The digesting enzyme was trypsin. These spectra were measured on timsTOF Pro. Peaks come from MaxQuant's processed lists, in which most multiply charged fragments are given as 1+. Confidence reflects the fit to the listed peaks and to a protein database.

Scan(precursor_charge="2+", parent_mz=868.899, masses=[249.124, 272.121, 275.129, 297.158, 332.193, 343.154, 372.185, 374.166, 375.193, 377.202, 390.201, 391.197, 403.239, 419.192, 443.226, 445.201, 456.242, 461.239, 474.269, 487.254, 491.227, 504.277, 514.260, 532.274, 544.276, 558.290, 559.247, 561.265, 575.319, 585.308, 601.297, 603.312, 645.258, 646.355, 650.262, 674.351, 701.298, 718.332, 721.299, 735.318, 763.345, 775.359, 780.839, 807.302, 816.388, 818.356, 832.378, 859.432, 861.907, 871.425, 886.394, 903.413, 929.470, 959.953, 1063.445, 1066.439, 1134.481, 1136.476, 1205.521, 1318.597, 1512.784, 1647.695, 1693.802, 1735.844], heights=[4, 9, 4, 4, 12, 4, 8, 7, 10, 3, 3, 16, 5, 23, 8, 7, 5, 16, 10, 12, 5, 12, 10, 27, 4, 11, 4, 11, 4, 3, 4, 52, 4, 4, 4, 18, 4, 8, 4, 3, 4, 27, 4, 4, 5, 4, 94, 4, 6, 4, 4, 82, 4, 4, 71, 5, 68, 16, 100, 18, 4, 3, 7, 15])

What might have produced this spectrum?
AAEFLAAC(+57.02)AGGDLDEAR, secure, 99%

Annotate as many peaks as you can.
375.193: y(3); 718.332: y(6); 775.359: y(7); 832.378: y(8); 903.413: y(9); 1063.445: y(10); 1205.521: y(12); 1318.597: y(13); 272.121: b(3); 419.192: b(4); 532.274: b(5); 603.312: b(6); 674.351: b(7); 1134.481: b(12); 701.298: y(6)-NH3; 886.394: y(9)-NH3; 514.260: b(5)-H2O; 585.308: b(6)-H2O; 391.197: a(4); 504.277: a(5); 575.319: a(6); 646.355: a(7); 332.193: internal FLA; 390.201: internal EFL; 461.239: internal AEFL

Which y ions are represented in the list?
y3, y6, y7, y8, y9, y10, y12 and y13.